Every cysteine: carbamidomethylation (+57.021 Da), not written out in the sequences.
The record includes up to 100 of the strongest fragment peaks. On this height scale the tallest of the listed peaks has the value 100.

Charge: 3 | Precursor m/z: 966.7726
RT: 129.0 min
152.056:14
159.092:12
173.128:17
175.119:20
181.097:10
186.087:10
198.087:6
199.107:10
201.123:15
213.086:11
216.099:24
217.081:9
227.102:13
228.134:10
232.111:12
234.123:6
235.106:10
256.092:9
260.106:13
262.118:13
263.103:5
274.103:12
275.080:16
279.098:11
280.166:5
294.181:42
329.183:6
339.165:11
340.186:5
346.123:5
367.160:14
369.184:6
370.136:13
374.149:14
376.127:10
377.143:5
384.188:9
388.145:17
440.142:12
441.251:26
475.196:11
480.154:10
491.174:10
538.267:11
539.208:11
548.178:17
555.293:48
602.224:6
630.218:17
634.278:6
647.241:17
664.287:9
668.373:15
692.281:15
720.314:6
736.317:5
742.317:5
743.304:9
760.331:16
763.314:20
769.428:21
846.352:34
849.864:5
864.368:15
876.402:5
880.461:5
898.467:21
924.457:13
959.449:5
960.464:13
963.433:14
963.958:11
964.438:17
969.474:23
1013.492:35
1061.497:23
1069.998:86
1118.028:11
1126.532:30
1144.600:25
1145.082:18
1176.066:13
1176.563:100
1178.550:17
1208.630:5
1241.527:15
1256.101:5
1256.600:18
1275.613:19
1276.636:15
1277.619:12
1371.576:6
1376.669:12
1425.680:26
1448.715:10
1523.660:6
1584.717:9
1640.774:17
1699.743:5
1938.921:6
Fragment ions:
m/z 294.181: y(2)
m/z 441.251: y(3)
m/z 555.293: y(4)
m/z 668.373: y(5)
m/z 769.428: y(6)
m/z 898.467: y(7)
m/z 1013.492: y(8)
m/z 1176.563: y(9)
m/z 1275.613: y(10)
m/z 1376.669: y(11)
m/z 963.958: y(15)^2
m/z 1069.998: y(17)^2
m/z 1126.532: y(18)^2
m/z 1176.066: y(19)^2
m/z 1256.101: y(20)^2
m/z 274.103: b(3)
m/z 388.145: b(4)
m/z 548.178: b(5)
m/z 647.241: b(6)
m/z 760.331: b(7)
m/z 538.267: y(4)-17
m/z 880.461: y(7)-18
m/z 1061.497: y(17)-17^2
m/z 1118.028: y(18)-17^2
m/z 256.092: b(3)-18
m/z 370.136: b(4)-18
m/z 630.218: b(6)-17
m/z 742.317: b(7)-18
m/z 743.304: b(7)-17
m/z 173.128: int. TV-28
m/z 198.087: int. TN-18
m/z 201.123: int. TV
m/z 213.086: int. PD
m/z 216.099: int. TN
m/z 217.081: int. DT
m/z 228.134: int. IN
m/z 232.111: int. CV-28
m/z 234.123: int. NF-28
m/z 235.106: int. YA
m/z 260.106: int. CV
m/z 262.118: int. NF
m/z 275.080: int. NC
m/z 279.098: int. YD
m/z 329.183: int. TIN
m/z 346.123: int. DET
m/z 374.149: int. NCV
m/z 376.127: int. TNC
m/z 475.196: int. TNCV
m/z 692.281: int. PDRCY
m/z 763.314: int. PDRCYA
Ranked matches:
1. GDTNCVIPDRCYATVYDETINFFK [confident, 99%]
PTMs: only the fixed ones
Elemental formula: C127H188N32O42S2
Calculated monoisotopic mass: 2897.3000 Da
Error: -1.4 ppm
Share of listed intensity explained: 61%
Backbone bonds with an ion: 16 of 23
Source protein: Isocitrate dehydrogenase [NADP] (icd, Q5LKR6)
Residues: 371-394
Organism: Ruegeria pomeroyi
Observed mass: 2897.296 Da

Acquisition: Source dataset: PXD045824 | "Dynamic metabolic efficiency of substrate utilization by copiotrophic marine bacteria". Species in the dataset: Alteromonas macleodii and Ruegeria pomeroyi DSS-3. The sample: strain: DSS-3; material: cells; medium: glucose + acetate. The digesting enzyme was trypsin. Instrument of acquisition: Orbitrap Fusion.